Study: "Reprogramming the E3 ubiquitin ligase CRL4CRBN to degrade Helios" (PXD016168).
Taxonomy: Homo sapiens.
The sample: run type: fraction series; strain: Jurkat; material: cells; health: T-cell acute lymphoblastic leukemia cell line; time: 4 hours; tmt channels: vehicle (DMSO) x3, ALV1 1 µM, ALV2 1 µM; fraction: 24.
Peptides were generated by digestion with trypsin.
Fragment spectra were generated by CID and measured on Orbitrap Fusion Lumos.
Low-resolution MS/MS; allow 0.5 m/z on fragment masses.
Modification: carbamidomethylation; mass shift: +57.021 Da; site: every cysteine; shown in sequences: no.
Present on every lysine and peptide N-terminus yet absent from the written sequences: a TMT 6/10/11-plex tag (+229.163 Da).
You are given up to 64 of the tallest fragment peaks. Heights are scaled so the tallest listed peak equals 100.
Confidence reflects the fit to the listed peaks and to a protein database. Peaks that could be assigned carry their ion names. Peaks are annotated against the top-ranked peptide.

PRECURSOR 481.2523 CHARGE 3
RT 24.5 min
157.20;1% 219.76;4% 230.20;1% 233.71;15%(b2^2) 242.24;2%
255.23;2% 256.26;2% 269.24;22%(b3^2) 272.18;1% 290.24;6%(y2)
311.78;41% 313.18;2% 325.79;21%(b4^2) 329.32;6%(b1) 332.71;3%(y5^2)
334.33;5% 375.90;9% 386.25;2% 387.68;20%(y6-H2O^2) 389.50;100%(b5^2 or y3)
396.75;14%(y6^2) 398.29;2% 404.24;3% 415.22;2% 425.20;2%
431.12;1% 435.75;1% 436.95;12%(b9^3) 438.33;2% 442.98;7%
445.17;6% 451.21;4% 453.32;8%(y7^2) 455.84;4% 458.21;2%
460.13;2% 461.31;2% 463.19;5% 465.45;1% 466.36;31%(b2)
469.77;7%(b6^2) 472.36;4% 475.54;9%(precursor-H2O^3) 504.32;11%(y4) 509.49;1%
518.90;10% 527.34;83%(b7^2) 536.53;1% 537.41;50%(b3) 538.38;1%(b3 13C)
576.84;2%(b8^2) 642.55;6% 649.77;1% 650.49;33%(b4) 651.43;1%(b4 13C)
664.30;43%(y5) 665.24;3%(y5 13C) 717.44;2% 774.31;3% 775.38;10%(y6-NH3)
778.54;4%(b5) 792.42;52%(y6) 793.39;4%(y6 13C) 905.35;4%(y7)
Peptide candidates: {"VHAIQCDVRD": "99%"}
Elemental formula: C57[13C]4H101N18[15N]O19S
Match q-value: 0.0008
Protein: 2,4-dienoyl-CoA reductase [(3E)-enoyl-CoA-producing], mitochondrial (DECR1, Q16698)
Species: Homo sapiens
Observed mass: 1440.735 Da